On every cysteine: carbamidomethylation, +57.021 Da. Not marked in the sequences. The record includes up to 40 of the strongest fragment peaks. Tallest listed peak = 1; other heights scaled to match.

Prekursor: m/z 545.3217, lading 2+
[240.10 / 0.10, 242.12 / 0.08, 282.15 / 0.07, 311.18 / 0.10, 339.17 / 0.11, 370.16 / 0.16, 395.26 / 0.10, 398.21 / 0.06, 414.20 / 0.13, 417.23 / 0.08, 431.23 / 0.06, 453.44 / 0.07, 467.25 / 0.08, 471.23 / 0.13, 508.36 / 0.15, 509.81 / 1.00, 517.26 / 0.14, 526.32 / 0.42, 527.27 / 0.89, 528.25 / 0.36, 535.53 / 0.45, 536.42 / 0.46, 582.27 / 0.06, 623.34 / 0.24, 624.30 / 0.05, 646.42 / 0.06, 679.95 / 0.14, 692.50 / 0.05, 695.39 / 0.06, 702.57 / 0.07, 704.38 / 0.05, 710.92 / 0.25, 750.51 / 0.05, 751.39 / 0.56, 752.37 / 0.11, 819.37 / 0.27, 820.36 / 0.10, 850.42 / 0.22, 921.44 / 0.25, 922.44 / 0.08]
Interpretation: APAVQDLLTR[Label:13C(6)] (99%)
Modifications: a heavy SILAC label on R10; Calculated mass: 1088.6285 Da; Error: +0.3 ppm; Share of listed intensity explained: 48%; Bond coverage: 8 of 9; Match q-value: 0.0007; Protein match: Midasin (MDN1, Q9NU22); Precursor neutral mass: 1088.629 Da; Order not fixed by the main ion series: T9-R10
Explained peaks: b3 = 240.10 | y2 = 282.15 | a4 = 311.18 | b4 = 339.17 | y3 = 395.26 | b5 = 467.25 | y4 = 508.36 | y9(2+) = 509.81 | prec-H2O(2+) = 536.42 | b6 = 582.27 | y5 = 623.34 | y5+i = 624.30 | b7 = 695.39 | y6 = 751.39 | y6+i = 752.37 | y7 = 850.42 | y8 = 921.44 | y8+i = 922.44

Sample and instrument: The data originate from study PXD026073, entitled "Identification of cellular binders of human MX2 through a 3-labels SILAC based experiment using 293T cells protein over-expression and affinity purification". The sample derives from Homo sapiens. The sample: strain: 293T; material: cell lysate; extract: streptavidin affinity purification. The peptides come from proteins digested with trypsin. The instrument was LTQ Orbitrap Velos. Fragments were measured at unit resolution, so match them within 0.5 m/z.